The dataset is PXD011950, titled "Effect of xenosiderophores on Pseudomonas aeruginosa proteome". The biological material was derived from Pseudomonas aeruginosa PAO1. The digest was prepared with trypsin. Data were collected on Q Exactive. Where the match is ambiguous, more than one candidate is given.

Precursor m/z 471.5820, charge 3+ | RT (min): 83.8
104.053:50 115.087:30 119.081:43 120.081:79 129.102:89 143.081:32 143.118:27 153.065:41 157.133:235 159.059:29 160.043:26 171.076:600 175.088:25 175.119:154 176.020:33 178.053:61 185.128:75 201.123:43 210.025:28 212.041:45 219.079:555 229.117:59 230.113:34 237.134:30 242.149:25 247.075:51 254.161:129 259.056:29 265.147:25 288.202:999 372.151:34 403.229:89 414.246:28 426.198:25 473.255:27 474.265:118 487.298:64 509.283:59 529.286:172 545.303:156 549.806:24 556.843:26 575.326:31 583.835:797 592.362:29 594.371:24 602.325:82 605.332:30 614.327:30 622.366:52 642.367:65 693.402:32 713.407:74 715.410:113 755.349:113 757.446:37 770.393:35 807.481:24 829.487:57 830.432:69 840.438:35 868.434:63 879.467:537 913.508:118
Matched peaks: 175.119 (y1); 288.202 (y2); 403.229 (y3); 474.265 (y4); 545.303 (y5); 715.410 (y7); 913.508 (y9); 583.835 (y11++); 247.075 (b2); 755.349 (b7); 868.434 (b8); 575.326 (y11-NH3++); 219.079 (a2); 840.438 (a8); 115.087 (int AA-CO); 143.081 (int AA); 157.133 (int LA-CO); 185.128 (int LA); 201.123 (int DI-CO); 229.117 (int DI); 242.149 (int GLA); 254.161 (int PR); 509.283 (int PRPTG); 622.366 (int PRPTGL); 104.053 (M immonium)
Peptide call: DMPRPTGLAADIR (0.99)
Mods: none
Formula: C59H101N19O19S
Calculated mass: 1411.7242 Da
Precursor error: -0.0 ppm
Explained intensity: 60%
Backbone bonds with an ion: 9 of 12
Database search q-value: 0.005
Protein: Acyl-homoserine lactone acylase PvdQ (pvdQ, Q9I194)
Residues: 24-36
Taxon: Pseudomonas aeruginosa
Measured neutral mass: 1411.724 Da
Peptide ends: one end was not made by the enzyme
Order taken from the database: D1-M2, P3-R4, P5-T6